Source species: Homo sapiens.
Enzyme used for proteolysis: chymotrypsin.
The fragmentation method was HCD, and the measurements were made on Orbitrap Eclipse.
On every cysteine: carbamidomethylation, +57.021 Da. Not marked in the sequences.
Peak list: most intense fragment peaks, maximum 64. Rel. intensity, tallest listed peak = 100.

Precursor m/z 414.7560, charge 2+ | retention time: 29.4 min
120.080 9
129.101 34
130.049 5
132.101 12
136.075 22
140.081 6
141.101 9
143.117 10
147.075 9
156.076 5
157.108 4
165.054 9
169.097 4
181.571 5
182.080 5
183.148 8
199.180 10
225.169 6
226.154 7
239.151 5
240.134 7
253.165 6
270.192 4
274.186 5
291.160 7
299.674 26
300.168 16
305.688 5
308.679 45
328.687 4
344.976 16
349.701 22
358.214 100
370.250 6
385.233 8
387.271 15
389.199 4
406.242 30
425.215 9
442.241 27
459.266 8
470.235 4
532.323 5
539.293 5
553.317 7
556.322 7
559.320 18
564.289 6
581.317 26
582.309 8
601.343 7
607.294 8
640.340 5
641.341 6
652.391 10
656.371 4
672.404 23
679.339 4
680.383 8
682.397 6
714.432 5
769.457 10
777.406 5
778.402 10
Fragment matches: 132.101 y1+, 387.271 y3+, 559.320 y5+, 672.404 y6+, 270.192 b2+, 442.241 b4+, 299.674 b5++, 253.165 b2-NH3+, 425.215 b4-NH3+, 581.317 b5-NH3+, 291.160 b5-NH3++, 680.383 b6-NH3+, 406.242 precursor-NH3++
Suggested sequence: RLGDRVL [almost certain]
PTMs: none
Calculated monoisotopic mass: 827.4977 Da
Error: -0.3 ppm
Intensity explained: 28%
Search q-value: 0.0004
Observed mass: 827.497 Da
Order not shown by the fragments: G3-D4